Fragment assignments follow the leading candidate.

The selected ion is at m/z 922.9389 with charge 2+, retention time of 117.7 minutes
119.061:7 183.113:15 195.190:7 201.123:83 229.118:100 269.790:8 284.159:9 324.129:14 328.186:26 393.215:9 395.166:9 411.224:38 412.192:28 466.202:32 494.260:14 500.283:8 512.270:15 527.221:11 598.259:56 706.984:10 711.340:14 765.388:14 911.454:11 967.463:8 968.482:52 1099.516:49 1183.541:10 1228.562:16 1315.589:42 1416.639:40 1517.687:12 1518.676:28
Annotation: y4 (412.192); y5 (527.221); y6 (598.259); y7 (711.340); y9 (911.454); y10 (968.482); y11 (1099.516); y12 (1228.562); y13 (1315.589); y14 (1416.639); y15 (1517.687); b2 (229.118); b3 (328.186); y4-NH3 (395.166); b4-H2O (411.224); b5-H2O (512.270); a2 (201.123); int(ADH) (324.129)
What it could be:
#1 EVVTTSEMGSLIADHAAN [99%]
Modified residues: none
Molecular formula: C76H125N21O30S
Error: +0.6 ppm
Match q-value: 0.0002
From protein: 3-isopropylmalate dehydrogenase (leuB, B9L5K3)
Residues whose order the peaks leave open: E1-V2, S10-L11, H15-N18

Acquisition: The biological source of the sample is Nautilia sp. PV-1. The peptides result from digestion with trypsin. Instrument | Q Exactive HF.